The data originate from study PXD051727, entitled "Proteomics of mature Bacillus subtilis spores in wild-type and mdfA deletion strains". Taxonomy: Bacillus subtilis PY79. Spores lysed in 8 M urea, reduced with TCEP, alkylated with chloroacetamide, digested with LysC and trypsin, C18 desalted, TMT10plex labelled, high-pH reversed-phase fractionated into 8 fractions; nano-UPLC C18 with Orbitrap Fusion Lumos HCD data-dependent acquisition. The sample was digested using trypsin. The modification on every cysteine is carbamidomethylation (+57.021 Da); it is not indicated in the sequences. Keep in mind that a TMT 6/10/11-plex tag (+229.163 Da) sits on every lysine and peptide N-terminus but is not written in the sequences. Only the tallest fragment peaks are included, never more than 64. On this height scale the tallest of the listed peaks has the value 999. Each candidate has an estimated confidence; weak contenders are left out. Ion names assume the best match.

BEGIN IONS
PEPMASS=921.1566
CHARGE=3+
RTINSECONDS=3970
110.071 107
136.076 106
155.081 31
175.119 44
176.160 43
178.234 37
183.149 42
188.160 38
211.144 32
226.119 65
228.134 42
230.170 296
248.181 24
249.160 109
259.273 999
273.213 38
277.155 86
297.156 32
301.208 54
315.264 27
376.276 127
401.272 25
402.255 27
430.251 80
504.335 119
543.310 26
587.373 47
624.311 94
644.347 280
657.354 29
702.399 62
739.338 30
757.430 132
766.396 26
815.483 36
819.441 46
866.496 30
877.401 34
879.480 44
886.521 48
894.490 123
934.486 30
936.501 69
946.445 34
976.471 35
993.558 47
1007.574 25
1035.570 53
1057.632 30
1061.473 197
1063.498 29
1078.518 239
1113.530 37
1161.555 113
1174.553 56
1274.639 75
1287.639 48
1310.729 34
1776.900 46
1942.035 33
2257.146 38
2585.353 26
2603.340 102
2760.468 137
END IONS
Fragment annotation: 376.276 is y1 +K, 504.335 is y2 +Q, 819.441 is y5 +EAD, 301.208 is b1 +A, 430.251 is b2 +E, 644.347 is b4 +VD, 757.430 is b5 +L, 894.490 is b6 +H, 993.558 is b7 +V, 1942.035 is b13, 2257.146 is b16 +EAD, 273.213 is a1, 402.255 is a2, 866.496 is a6, 2760.468 is p, 110.071 is imm H, 230.170 is whole tag
Assignment: AEVDLHVFEAKEDEADQK selected as M+1
Estimated probability: 0.90
PTMs: only the fixed ones; Formula: C113[13C]12H197N26[15N]3O40; Calculated mass: 2759.4586 Da; Matched intensity: 33%; Cleavages seen: 9 of 17; From protein: Surfactin synthase subunit 2 (srfAB, Q04747); Protein positions: 2169-2186; Precursor neutral mass: 2760.448 Da (M+1 peak)